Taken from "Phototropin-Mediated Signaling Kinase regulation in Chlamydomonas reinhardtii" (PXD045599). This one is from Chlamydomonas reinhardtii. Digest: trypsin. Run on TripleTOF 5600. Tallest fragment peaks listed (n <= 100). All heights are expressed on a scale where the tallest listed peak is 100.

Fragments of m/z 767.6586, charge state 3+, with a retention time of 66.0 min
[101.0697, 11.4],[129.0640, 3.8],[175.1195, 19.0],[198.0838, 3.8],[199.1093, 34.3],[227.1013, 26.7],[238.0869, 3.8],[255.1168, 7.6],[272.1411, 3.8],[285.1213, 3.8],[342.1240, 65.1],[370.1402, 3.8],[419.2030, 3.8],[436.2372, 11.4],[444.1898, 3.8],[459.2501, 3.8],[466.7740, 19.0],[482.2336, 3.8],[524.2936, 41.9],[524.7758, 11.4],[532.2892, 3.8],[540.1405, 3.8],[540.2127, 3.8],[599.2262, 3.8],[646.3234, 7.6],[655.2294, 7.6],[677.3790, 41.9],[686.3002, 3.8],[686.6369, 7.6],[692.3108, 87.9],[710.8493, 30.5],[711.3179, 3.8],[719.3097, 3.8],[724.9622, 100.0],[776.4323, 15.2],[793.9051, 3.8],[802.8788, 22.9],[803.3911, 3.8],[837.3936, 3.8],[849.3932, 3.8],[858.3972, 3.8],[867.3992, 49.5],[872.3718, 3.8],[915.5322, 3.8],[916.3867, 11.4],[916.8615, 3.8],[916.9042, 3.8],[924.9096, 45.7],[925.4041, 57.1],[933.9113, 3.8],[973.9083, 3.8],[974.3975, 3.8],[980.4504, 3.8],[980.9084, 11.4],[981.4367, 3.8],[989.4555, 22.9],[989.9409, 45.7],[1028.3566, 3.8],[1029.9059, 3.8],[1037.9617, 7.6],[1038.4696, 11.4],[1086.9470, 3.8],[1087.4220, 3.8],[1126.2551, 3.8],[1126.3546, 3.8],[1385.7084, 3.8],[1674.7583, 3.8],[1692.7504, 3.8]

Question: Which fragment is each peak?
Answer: {"175.12": "y(1)", "436.24": "y(3)", "677.38": "y(6)", "776.43": "y(7)", "466.77": "y(8)^2+", "524.29": "y(9)^2+", "646.32": "y(11)^2+", "710.85": "y(12)^2+", "916.39": "y(15)^2+", "973.91": "y(16)^2+", "1086.95": "y(18)^2+", "724.96": "y(18)^3+", "129.06": "b(2)", "599.23": "b(6)", "272.14": "y(2)-NH3", "419.20": "y(3)-NH3", "532.29": "y(4)-NH3", "915.53": "y(8)-NH3", "802.88": "y(14)-H3PO4^2+", "867.40": "y(15)-H3PO4^2+", "924.91": "y(16)-H3PO4^2+", "1029.91": "y(17)-NH3^2+", "1037.96": "y(18)-H3PO4^2+", "101.07": "a(2)", "925.40": "y(16)-H3PO4^2+ isotope", "1038.47": "y(18)-H3PO4^2+ isotope"}

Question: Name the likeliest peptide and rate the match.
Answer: GAPEDES[Phospho]DEEDDRVGALFNR, probability 0.99